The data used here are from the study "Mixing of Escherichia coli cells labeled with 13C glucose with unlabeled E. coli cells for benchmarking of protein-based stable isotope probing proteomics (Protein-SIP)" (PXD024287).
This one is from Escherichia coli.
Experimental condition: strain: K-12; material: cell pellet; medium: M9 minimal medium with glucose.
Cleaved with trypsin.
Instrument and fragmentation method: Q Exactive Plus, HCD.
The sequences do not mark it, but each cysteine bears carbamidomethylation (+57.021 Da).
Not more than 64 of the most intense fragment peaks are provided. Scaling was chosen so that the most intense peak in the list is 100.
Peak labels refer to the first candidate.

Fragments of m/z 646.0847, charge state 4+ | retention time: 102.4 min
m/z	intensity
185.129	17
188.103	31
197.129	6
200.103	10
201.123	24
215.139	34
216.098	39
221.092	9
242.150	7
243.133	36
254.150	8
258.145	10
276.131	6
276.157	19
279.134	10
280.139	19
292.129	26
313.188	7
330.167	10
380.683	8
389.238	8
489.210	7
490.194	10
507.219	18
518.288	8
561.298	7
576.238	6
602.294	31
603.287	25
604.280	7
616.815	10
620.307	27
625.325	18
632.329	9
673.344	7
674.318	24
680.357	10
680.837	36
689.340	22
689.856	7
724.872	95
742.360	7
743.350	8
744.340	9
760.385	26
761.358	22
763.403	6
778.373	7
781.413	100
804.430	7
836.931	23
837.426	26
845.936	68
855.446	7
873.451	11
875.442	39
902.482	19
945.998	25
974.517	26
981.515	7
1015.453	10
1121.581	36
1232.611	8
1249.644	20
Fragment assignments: {"y(2) +EK": 276.157, "y(3) +L": 389.238, "y(4) +E": 518.288, "y(5) +N": 632.329, "y(7) +DK": 875.442, "y(8) +V": 974.517, "y(9) +F": 1121.581, "y(9)^2": 561.298, "y(10) +Q": 1249.644, "y(10)^2": 625.325, "y(12)^2 +AQ": 724.872, "y(13)^2 +L": 781.413, "y(14)^2 +E": 845.936, "y(15)^2 +L": 902.482, "y(16)^2 +S": 945.998, "y(17)^2 +A": 981.515, "b(2) +NT": 216.098, "b(5) +YGA": 507.219, "b(6) +L": 620.307, "b(8) +AS": 778.373, "y(2)-18": 258.145, "y(10)-17": 1232.611, "y(10)-17^2": 616.815, "y(11)-18^2": 680.357, "y(11)-17^2": 680.837, "y(14)-18^2": 836.931, "y(14)-17^2": 837.426, "b(5)-18": 489.210, "b(5)-17": 490.194, "b(6)-18": 602.294, "b(6)-17": 603.287, "b(7)-17": 674.318, "b(8)-17": 761.358, "b(9)-18": 873.451, "a(2)": 188.103, "int(AL)": 185.129, "int(AQ)": 200.103, "int(SL)": 201.123, "int(LE-28)": 215.139, "int(YG)": 221.092, "int(GAL)": 242.150, "int(LE)": 243.133, "int(YGA)": 292.129, "int(LAQ)": 313.188, "int(SLE)": 330.167}
Leading candidate: NTYGALASLELAQQFVDKNELEK [near certain]
Modified residues: none; Formula: C114H181N29O39; Monoisotopic mass: 2580.3071 Da; Matched intensity: 85%; Cleavages seen: 16 of 22; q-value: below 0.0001; Protein match: Ancillary SecYEG translocon subunit (yfgM, P76576); Protein positions: 84-106; Species: Escherichia coli; Measured neutral mass: 2580.310 Da; Order not shown by the fragments: N1-T2, Y3-A5, A12-Q13, D17-K18, E22-K23